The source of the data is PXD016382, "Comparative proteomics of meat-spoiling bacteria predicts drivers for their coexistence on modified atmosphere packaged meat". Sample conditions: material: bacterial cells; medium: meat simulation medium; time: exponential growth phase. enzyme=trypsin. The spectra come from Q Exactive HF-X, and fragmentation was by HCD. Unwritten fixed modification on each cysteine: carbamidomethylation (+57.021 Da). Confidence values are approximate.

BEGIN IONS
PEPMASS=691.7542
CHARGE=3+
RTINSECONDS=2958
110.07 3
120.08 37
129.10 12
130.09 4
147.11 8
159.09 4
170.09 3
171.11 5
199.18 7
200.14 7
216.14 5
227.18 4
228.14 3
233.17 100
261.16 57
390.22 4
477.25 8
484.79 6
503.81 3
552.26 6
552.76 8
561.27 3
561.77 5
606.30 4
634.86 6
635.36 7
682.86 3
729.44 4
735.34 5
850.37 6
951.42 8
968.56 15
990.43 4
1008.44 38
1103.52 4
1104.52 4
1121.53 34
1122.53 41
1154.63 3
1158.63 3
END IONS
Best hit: SKLGVVVVSHVPQIAEGVVR
Reliability: 0.45
Close rivals: none in contention
Neutral mass: 2072.241 Da
Fragment matches: Imm-H at 110.07; b(2) at 216.14; y(9)²⁺ at 484.79; b(10)²⁺ at 503.81; y(9) at 968.56